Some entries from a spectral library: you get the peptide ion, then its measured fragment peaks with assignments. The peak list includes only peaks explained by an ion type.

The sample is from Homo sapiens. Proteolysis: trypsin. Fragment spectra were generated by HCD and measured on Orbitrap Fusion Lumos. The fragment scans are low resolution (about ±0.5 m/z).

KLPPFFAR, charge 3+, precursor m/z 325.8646
- Mz 120.09 Int 100.0 Imm-F
- Mz 158.10 Int 8.9 y1-NH3
- Mz 175.11 Int 31.0 y1
- Mz 197.15 Int 11.0 y3^2
- Mz 224.17 Int 11.0 b2-H2O
- Mz 229.14 Int 10.3 y2-NH3
- Mz 242.11 Int 9.9 b2
- Mz 246.18 Int 25.9 y2
- Mz 311.20 Int 6.1 a3
- Mz 322.15 Int 18.6 b3-NH3
- Mz 339.18 Int 17.6 b3
- Mz 376.16 Int 5.5 y3-NH3
- Mz 393.25 Int 55.7 y3
- Mz 394.17 Int 7.3 y3+i
- Mz 419.25 Int 11.7 b4-NH3
- Mz 420.26 Int 2.1 b4-NH3+i
- Mz 436.21 Int 3.8 b4
- Mz 540.27 Int 13.3 y4
- Mz 541.18 Int 3.0 y4+i
- Mz 637.24 Int 3.5 y5
Confidence: confident